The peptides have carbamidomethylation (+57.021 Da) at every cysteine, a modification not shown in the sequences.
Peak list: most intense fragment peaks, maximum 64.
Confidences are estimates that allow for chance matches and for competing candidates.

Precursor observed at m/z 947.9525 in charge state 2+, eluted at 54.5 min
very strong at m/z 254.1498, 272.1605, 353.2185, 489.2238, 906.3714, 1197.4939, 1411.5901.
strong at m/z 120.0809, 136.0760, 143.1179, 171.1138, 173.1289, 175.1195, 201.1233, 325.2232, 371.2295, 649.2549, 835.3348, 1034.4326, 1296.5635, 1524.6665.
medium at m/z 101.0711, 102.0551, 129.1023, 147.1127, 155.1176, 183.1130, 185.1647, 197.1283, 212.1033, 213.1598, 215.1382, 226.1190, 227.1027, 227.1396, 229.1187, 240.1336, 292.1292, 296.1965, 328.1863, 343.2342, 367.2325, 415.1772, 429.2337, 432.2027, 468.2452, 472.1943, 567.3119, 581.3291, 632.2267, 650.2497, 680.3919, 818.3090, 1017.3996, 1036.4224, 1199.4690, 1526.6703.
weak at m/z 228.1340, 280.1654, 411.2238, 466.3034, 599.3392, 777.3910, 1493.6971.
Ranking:
1) GLTVIDVYQAWCGPCR, 0.99
Mods: only the fixed ones
Formula: C83H127N23O24S2
Calculated mass: 1893.8866 Da
Backbone bonds with an ion: 13 of 15
Taxon: Homo sapiens
Annotated peaks:
ion	m/z
immonium Q	101.0711
immonium Y	136.0760
a2	143.1179
b2	171.1138
int TV-CO	173.1289
y1	175.1195
int TV-H2O	183.1130
int VI-CO	185.1647
int LT-H2O	197.1283
int TV	201.1233
int VI	213.1598
int LT	215.1382
int ID	229.1187
b3-H2O	254.1498
b3	272.1605
int YQ	292.1292
int VID	328.1863
a4	343.2342
b4-H2O	353.2185
b4	371.2295
y3-NH3	415.1772
int TVID	429.2337
y3	432.2027
b5-H2O	466.3034
y4-NH3	472.1943
y4	489.2238
b6-H2O	581.3291
b6	599.3392
y5-NH3	632.2267
y5	649.2549
b7-H2O	680.3919
y6-NH3	818.3090
y6	835.3348
y7	906.3714
y8-NH3	1017.3996
y8	1034.4326
y9	1197.4939
y10	1296.5635
y11	1411.5901
y12	1524.6665

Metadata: Source organism: Homo sapiens. Conditions of this sample: material: ejaculated spermatozoa. Cleaved with trypsin. Precursor fragmentation: HCD.